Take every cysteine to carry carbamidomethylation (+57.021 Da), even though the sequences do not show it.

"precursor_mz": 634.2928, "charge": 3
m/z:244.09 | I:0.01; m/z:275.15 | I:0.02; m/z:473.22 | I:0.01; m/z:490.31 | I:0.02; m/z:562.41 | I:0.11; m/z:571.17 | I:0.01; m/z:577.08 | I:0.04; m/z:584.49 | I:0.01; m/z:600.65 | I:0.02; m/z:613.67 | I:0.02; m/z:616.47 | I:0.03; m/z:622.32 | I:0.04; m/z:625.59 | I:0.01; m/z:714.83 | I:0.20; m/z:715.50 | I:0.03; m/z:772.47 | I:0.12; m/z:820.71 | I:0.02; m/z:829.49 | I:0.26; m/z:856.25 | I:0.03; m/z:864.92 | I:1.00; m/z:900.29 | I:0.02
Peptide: TAANDPAEDATVEEPDKK
Probability correct: 90%
Mods: none
Elemental formula: C78H125N21O34
Theoretical neutral mass: 1899.8698 Da
Precursor error: -6.9 ppm
Observed mass: 1899.857 Da
Peak labels: y16+++ = 577.08; y5 = 616.47; y13++ = 714.83; y14++ = 772.47; y15++ = 829.49; y16++ = 864.92; y17++ = 900.29

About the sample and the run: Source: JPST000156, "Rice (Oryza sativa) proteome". The origin of the sample is Oryza sativa. Sample details: material: undifferentiated cultured cells; extract: tryptic digest; fraction: IEF fraction 1. Protease used: trypsin. Which instrument? LTQ Orbitrap. Expect fragment mass errors of up to 0.5 m/z.